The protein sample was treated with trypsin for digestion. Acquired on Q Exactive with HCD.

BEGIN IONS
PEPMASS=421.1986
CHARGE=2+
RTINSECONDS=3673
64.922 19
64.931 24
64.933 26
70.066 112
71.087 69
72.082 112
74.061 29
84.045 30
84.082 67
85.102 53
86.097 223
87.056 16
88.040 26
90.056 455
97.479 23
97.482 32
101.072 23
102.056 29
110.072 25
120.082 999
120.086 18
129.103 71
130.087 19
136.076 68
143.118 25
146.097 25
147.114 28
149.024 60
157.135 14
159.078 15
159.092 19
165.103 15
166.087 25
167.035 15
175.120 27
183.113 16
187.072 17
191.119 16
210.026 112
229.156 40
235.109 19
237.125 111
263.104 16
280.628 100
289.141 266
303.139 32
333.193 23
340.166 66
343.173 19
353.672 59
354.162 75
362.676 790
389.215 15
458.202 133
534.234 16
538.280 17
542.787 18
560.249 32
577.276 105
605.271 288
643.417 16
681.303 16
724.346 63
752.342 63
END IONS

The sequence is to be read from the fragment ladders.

Precursor m/z 421.1986, charge 2+, neutral mass 840.383 Da.

Starting from a proton (1.007), the b series reads from the N-terminus:
b ion 187.072: +186.065 = possibly W, or A + D, or E + G (order not shown)
b ion 343.173: +156.101 = R
b ion 458.202: +115.029 = D
b ion 605.271: +147.069 = F
b ion 752.342: +147.071 = F
From the end of the b ladder to the whole peptide (MH+, less water): 71.04 = A

Partial sequence: <186.065>RDFFA.

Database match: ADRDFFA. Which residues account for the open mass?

186.065 Da is AD, whose residues add up to 186.064.
Peptide mass: 840.377 Da (calculated).

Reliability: 90%
Ions assigned:
120.082	imm. F
90.056	y1
605.271	b5
458.202	b4
237.125	y2
577.276	a5
724.346	a6
752.342	b6
303.139	b5++
88.040	imm. D
343.173	b3
187.072	b2
534.234	internal-DRDF
159.078	a2